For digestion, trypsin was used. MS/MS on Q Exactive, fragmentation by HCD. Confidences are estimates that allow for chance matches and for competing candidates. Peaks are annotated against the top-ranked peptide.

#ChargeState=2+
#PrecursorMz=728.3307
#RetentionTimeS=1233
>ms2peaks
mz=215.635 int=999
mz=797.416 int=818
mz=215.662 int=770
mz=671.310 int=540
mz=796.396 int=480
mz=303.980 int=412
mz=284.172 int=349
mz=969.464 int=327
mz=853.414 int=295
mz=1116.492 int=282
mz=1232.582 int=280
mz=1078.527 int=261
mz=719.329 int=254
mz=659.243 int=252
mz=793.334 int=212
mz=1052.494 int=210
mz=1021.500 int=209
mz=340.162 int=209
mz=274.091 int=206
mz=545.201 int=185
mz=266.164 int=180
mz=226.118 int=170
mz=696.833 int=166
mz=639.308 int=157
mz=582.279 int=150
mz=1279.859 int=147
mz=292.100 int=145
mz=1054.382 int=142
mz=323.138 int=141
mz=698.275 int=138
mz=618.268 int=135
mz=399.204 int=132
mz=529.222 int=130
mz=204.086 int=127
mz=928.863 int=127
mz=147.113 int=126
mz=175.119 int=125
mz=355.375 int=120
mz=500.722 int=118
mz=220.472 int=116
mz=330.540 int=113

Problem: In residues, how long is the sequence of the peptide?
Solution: Residue count: 13.

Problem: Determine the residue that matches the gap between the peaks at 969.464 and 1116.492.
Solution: The separation is 147.028, consistent with methionine (M) with oxidation at residue mass 147.035.

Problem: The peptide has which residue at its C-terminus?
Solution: K = lysine.

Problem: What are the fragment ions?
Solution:
* 147.113 = y1
* 284.172 = y2
* 323.138 = b3-17
* 340.162 = b3
* 545.201 = int PQM[Oxidation]GD
* 639.308 = y12-64(2+)
* 659.243 = b6
* 671.310 = y12(2+)
* 719.329 = parent-18(2+)
* 797.416 = y7
* 969.464 = y9
* 1052.494 = y10-64
* 1116.492 = y10

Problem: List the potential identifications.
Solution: NPQM[Oxidation]GDPTSLDHK 99%

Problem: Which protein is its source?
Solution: Formin binding protein 1 (FNBP1, G5E6K6), residues 473 to 485.

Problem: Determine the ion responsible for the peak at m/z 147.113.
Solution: The ion at m/z 147.113 is y1, corresponding to the last residue (K), charge 1+.

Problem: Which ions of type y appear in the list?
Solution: y1, y2, y7, y9, y10 and y12.

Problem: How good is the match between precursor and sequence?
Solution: The m/z calculates to 728.3303, so the error is +0.6 ppm.